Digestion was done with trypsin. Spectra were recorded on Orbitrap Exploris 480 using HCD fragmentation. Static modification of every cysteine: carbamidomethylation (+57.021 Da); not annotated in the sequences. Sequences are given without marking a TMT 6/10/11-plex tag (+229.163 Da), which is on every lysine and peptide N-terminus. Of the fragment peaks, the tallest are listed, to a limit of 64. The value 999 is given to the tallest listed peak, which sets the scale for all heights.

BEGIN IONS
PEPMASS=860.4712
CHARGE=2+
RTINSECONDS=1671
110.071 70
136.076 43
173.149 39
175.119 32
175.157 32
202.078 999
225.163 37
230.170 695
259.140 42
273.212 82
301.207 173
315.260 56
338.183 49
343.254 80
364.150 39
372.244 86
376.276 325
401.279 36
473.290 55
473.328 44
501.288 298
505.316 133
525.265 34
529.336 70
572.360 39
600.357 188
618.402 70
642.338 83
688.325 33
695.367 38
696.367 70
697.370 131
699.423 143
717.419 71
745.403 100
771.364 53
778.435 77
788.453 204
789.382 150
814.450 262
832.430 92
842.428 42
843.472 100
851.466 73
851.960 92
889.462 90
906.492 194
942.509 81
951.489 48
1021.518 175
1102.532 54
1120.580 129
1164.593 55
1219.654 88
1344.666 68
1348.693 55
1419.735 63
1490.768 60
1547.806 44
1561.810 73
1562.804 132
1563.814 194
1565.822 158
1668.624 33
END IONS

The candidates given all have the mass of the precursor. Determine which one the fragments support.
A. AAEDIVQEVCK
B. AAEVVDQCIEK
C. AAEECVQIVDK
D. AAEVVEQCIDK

Option B.

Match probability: 0.99
Assignments:
y1 376.276
y2 505.316
y3 618.402
y4 778.435
y5 906.492
y6 1021.518
y7 1120.580
y8 1219.654
y9 1348.693
y10 1419.735
b1 301.207
b2 372.244
b3 501.288
b4 600.357
b5 699.423
b6 814.450
b7 942.509
b8 1102.532
b10 1344.666
y5-NH3 889.462
a1 273.212
a3 473.290
a4 572.360
precursor-H2O^2 851.466
precursor-NH3^2 851.960
intact tag 230.170